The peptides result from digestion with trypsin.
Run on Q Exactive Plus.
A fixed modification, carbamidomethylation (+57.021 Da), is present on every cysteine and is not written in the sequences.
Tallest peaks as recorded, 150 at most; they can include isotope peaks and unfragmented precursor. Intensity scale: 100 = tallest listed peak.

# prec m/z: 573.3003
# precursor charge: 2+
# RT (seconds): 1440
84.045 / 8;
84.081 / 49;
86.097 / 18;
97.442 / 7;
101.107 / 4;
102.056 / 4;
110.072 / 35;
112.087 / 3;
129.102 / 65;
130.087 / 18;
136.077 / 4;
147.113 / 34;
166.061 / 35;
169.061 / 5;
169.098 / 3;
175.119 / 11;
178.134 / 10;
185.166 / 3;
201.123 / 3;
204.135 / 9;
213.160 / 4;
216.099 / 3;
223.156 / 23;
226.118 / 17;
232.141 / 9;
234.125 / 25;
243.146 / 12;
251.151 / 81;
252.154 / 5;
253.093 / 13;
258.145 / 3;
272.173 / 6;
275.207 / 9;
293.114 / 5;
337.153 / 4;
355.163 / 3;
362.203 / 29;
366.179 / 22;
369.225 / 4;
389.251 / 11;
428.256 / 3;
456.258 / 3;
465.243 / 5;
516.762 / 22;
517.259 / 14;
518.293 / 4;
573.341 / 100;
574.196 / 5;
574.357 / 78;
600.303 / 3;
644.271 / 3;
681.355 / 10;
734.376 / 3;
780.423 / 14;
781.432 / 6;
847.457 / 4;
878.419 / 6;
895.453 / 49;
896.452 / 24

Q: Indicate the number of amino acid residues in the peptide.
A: It contains 9 residues.

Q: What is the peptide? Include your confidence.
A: LHDVYENKK
Estimated probability: 0.99

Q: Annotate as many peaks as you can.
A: 251.151 [b2], 129.102 [y1-H2O], 84.081 [imm(K-NH3)], 895.453 [y7], 110.072 [imm(H)], 147.113 [y1], 896.452 [y7 M+1], 223.156 [a2], 516.762 [y8++], 366.179 [b3], 130.087 [y1-NH3], 86.097 [imm(L/I)], 780.423 [y6], 517.259 [y8++ M+1], 253.093 [int(HD)], 243.146 [int(NK)], 389.251 [y3], 681.355 [y5], 275.207 [y2], 84.045 [imm(E-H2O)], 878.419 [y7-NH3], 781.432 [y6 M+1], 293.114 [int(YE)], 465.243 [b4], 252.154 [b2 M+1], 101.107 [imm(K)], 102.056 [imm(E)], 518.293 [y4], 136.077 [imm(Y)]